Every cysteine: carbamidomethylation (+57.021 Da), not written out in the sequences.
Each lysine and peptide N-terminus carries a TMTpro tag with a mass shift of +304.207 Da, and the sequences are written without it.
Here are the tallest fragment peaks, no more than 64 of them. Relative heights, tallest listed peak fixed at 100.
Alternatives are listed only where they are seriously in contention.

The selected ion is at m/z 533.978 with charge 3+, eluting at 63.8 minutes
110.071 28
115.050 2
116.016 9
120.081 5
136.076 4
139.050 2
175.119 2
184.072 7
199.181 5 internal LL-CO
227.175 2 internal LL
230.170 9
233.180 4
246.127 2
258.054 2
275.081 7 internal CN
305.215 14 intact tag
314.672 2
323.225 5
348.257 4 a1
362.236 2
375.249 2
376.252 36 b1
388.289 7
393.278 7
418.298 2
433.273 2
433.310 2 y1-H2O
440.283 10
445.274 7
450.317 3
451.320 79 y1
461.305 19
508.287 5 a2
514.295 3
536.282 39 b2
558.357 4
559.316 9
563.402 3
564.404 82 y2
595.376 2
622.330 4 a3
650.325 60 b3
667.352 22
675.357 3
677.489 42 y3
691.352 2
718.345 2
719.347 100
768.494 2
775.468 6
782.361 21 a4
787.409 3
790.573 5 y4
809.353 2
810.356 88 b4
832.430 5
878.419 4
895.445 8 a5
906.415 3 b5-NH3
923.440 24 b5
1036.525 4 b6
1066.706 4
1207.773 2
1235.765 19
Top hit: ACNCLLLK (prob. 0.99)
Modifications: only the fixed ones | Formula: C57[13C]14H124N14[15N]4O18S2 | Explained intensity: 61% | Precursor neutral mass: 1598.912 Da | Order not shown by the fragments: none

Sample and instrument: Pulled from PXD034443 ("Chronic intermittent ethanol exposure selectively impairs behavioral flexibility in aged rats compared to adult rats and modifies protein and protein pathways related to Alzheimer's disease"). Source species: Rattus norvegicus. Proteins were proteolysed with trypsin. Instrument for these spectra: Q Exactive HF.